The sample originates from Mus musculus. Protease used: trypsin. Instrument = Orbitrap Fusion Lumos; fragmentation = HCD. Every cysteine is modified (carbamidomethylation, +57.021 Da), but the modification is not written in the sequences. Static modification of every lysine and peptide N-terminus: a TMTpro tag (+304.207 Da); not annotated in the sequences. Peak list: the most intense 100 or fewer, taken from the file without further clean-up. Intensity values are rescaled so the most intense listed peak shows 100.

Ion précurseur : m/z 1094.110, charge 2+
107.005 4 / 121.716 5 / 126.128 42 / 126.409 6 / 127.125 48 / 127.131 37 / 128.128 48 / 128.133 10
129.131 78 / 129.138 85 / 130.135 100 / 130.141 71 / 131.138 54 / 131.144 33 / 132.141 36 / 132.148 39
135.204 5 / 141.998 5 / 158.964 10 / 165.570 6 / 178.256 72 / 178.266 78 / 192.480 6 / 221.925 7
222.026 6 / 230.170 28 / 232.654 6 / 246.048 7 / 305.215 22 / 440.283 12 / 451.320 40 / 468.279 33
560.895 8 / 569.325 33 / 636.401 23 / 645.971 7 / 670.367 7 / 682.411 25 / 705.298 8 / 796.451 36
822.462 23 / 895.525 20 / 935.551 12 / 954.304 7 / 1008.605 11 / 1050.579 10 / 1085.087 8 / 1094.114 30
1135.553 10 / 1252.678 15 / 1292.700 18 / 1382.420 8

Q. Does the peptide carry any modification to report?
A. Negative.

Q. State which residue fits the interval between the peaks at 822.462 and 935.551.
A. Subtraction gives 113.089, which matches the residue mass of leucine or isoleucine (L/I) (113.084).

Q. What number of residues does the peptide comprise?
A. Number of residues: 14.

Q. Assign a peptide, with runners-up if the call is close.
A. YTLNVLEDLGEGQK [very strong]

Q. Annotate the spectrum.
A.
tag reporter 130.135
tag reporter 129.138
tag reporter 129.131
tag reporter 130.141
tag reporter 131.138
tag reporter 127.125
tag reporter 128.128
tag reporter 126.128
y_1 451.320
tag reporter 132.148
tag reporter 127.131
tag reporter 132.141
b_4 796.451
b_1 468.279
tag reporter 131.144
b_2 569.325
precursor^2 1094.114
b_3 682.411
y_5 822.462
y_3 636.401
tag ion 305.215
b_5 895.525
y_9 1292.700
b_8 1252.678
a_1 440.283
y_6 935.551
b_6 1008.605
tag reporter 128.133
y_7 1050.579